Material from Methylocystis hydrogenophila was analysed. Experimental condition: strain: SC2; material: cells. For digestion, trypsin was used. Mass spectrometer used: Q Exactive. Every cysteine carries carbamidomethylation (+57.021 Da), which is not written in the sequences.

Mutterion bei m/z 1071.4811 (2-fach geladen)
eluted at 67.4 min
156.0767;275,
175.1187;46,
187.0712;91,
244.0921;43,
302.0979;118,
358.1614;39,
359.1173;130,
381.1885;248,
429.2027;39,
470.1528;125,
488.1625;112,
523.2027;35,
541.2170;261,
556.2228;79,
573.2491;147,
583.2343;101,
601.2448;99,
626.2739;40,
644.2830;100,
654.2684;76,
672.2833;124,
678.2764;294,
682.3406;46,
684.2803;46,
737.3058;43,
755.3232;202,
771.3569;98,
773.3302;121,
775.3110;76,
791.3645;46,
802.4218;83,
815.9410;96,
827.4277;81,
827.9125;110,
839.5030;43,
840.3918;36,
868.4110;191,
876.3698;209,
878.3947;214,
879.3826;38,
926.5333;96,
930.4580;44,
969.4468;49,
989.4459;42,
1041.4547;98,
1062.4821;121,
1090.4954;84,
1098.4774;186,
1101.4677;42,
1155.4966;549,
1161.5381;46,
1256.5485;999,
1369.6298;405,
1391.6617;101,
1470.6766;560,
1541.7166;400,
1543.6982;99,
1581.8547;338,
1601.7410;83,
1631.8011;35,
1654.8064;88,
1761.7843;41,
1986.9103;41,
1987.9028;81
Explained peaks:
156.0767 y1
381.1885 y3
541.2170 y4
678.2764 y5
791.3645 y6
878.3947 y7
1041.4547 y8
1098.4774 y9
1155.4966 y10
1256.5485 y11
1369.6298 y12
1470.6766 y13
1541.7166 y14
771.3569 y14(2+)
1654.8064 y15
827.9125 y15(2+)
187.0712 b2
244.0921 b3
359.1173 b4
488.1625 b5
601.2448 b6
672.2833 b7
773.3302 b8
1601.7410 b16
1761.7843 b17
470.1528 b5-H2O
583.2343 b6-H2O
654.2684 b7-H2O
755.3232 b8-H2O
868.4110 b9-H2O
969.4468 b10-H2O
573.2491 a6
1062.4821 prec-H2O(2+)
302.0979 int EGD
358.1614 int DEL
Proposed peptide: GEGDELATITGGYSLHCPQH
Match confidence: 99%
Calculated monoisotopic mass: 2140.9484 Da
Error: -0.3 ppm
Bond coverage: 17 of 19
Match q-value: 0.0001
Protein match: DUF1707 domain-containing protein (F7D13_16295, A0ABX6EKZ5)
Position in protein: 118-137
Residues the ladder does not order: G1-E2, P18-Q19